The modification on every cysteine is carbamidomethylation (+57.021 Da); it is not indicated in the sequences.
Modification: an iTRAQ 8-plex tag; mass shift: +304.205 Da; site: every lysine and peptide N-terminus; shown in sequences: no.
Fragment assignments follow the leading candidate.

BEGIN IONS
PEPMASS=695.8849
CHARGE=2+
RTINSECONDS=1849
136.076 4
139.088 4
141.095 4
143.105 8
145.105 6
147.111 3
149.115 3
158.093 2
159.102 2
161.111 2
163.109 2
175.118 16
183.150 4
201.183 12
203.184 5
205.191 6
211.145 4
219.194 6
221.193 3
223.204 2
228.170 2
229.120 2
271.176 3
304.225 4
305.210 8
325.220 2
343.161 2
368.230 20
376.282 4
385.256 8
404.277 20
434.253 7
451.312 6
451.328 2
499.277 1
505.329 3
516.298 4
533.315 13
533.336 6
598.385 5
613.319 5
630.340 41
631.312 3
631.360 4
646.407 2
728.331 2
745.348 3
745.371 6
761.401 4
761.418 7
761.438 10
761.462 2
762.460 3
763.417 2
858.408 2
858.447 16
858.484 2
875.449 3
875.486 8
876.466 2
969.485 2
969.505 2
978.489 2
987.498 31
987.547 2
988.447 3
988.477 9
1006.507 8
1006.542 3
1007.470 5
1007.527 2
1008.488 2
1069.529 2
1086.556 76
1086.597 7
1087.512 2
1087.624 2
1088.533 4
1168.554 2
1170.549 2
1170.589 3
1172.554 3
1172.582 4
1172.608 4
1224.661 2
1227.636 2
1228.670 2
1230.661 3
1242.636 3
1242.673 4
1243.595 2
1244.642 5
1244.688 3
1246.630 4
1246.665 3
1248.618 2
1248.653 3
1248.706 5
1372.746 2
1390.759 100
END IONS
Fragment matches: [(175.118, "y1"), (385.256, "y3"), (516.298, "y4"), (630.340, "y5"), (745.371, "y6"), (858.447, "y7"), (987.498, "y8"), (404.277, "b1"), (533.315, "b2"), (646.407, "b3"), (761.438, "b4"), (875.486, "b5"), (1006.507, "b6"), (158.093, "y1-NH3"), (271.176, "y2-NH3"), (368.230, "y3-NH3"), (499.277, "y4-NH3"), (613.319, "y5-NH3"), (728.331, "y6-NH3"), (969.485, "y8-H2O"), (1086.556, "b7-NH3"), (376.282, "a1"), (505.329, "a2"), (1390.759, "parent"), (183.150, "PL-CO internal"), (211.145, "PL internal"), (229.120, "LD internal"), (343.161, "LDN internal"), (305.210, "tag ion")]
Best candidate: VELDNMPLR, high
Elemental formula: C53[13C]7H103N16[15N]O18S; Theoretical neutral mass: 1389.7593 Da; Error: -2.9 ppm; Intensity explained: 63%; Source protein: RRM domain-containing protein (NONO, A0ABI7X1L1); Residues: 126-134; Residues whose order the peaks leave open: P7-L8

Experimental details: This one is from Felis catus. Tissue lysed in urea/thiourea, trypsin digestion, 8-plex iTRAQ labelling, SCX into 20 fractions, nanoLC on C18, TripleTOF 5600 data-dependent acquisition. The sample: time: 7 days post-infection. The sample was digested using trypsin. MS used: TripleTOF 5600.